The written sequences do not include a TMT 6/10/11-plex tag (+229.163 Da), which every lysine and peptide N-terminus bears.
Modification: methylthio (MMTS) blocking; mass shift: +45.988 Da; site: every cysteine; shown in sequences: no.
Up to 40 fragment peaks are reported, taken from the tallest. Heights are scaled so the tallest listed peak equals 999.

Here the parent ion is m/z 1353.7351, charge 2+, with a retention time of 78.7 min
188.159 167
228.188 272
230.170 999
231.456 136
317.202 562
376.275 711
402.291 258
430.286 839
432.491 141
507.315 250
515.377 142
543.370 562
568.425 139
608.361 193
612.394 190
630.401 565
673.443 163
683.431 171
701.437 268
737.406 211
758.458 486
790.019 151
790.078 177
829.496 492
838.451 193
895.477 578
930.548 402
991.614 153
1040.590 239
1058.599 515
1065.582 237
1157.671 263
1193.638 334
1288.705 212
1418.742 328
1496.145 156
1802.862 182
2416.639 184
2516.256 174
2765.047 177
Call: SLLSAGATQVMGPAGAGLGTETMK
Confidence: very high
PTMs: only the fixed ones
Molecular formula: C110[13C]8H202N28[15N]2O37S2
Precursor error: +2.2 ppm
From protein: Desmoglein 2 (DSG2, G1SSW0)
Location: 723-746
Protein's organism: Oryctolagus cuniculus
Peak annotations: tag ion 230.170, b1 317.202, y1 376.275, a2 402.291, b2 430.286, y2 507.315, a3 515.377, b3 543.370, y3 608.361, b4-H2O 612.394, b4 630.401, a5 673.443, b5-H2O 683.431, b5 701.437, y4 737.406, b6 758.458, b7 829.496, y5 838.451, y6 895.477, b8 930.548, b9-H2O 1040.590, b9 1058.599, y8 1065.582, b10 1157.671, y10 1193.638, b11 1288.705, y13 1418.742

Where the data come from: Sample from Oryctolagus cuniculus. Conditions of this sample: strain: New Zealand White; material: left ventricular myocardium; tmt channels: daunorubicin-treated and saline control, 3 animals each. Digestion protease: trypsin. Acquired on Q Exactive with HCD.